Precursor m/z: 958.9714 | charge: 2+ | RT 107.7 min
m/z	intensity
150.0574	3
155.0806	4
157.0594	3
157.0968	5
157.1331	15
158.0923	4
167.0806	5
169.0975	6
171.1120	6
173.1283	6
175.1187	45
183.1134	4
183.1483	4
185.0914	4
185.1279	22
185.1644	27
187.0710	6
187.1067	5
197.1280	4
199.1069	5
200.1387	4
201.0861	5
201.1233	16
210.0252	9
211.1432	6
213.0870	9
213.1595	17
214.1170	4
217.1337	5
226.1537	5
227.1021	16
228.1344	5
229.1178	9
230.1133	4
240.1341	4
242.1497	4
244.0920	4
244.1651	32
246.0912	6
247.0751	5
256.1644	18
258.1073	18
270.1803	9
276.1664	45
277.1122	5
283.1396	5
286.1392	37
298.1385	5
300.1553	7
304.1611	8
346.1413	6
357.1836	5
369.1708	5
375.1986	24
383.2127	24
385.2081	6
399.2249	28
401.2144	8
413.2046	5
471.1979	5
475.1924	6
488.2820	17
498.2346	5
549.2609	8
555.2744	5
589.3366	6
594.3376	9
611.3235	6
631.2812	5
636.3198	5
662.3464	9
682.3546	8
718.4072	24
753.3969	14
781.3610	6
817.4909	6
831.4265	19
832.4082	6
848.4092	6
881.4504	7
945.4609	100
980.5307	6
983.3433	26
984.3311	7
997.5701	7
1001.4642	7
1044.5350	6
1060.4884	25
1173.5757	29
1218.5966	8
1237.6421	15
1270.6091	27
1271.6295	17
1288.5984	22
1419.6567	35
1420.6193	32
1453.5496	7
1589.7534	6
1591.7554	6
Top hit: IVGEVMDIDPADLTGDTR
Probability: 0.90
Formula: C80H133N21O31S
Calculated mass: 1915.9197 Da
From protein: Uncharacterized protein (SPO1663, Q5LSV3)
Residues: 23-40
Organism: Ruegeria pomeroyi
Neutral mass: 1915.928 Da
Stretches of unproven order: I1-V2, V5-M6, A11-D12, T14-D16
Assigned peaks:
ion	m/z
y1-NH3	158.0923
y1	175.1187
a2	185.1644
b2	213.1595
b3	270.1803
y2	276.1664
internal VGE	286.1392
internal ADL	300.1553
internal VMD	346.1413
internal VGEV	385.2081
b4	399.2249
y5	549.2609
internal PADLTG	555.2744
b6-H2O	611.3235
y6	662.3464
y8	848.4092
y9	945.4609
y10	1060.4884
y11	1173.5757
y12	1288.5984

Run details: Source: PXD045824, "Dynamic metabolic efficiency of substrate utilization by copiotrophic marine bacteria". Species listed for the study: Alteromonas macleodii and Ruegeria pomeroyi DSS-3. Protease for the digest: trypsin. Instrument: Orbitrap Fusion.